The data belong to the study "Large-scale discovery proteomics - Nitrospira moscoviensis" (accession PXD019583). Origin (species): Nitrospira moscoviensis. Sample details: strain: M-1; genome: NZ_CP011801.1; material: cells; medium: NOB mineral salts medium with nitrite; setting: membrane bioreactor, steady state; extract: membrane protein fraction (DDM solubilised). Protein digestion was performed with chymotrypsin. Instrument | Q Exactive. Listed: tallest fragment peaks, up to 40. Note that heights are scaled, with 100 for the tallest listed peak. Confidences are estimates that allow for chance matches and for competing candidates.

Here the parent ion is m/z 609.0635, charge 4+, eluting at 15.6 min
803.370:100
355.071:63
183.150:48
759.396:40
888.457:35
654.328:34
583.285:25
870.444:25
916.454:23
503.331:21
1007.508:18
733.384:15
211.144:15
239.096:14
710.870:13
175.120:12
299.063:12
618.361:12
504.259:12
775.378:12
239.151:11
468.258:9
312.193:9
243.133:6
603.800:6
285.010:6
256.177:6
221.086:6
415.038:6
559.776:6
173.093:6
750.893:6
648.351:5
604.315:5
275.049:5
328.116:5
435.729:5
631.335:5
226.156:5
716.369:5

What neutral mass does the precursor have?
It is 2432.225 Da, since (m/z − 1.00728) × 4 gives that value.

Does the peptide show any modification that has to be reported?
No.

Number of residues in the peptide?
Residues: 21.

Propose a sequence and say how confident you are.
VRPDDYGIPITAQHHDDKTVR
Match probability: 0.99

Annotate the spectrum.
- internal TA, 173.093
- y1, 175.120
- internal IP-CO, 183.150
- internal IP, 211.144
- b2-NH3, 239.151
- b2, 256.177
- internal PIT, 312.193
- internal PDD, 328.116
- y7(2+), 435.729
- b4, 468.258
- y4, 503.331
- y8(2+), 504.259
- y9-NH3(2+), 559.776
- b5, 583.285
- y10(2+), 603.800
- y5, 618.361
- internal PITAQH, 648.351
- y11(2+), 654.328
- y12(2+), 710.870
- y6, 733.384
- y13(2+), 759.396
- a7, 775.378
- b7, 803.370
- y7, 870.444
- a8, 888.457
- b8, 916.454
- y8, 1007.508

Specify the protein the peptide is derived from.
Putative Nitrite oxidoreductase, alpha subunit (NITMOv2_4538, A0A0K2GJY5), residues 864 to 884.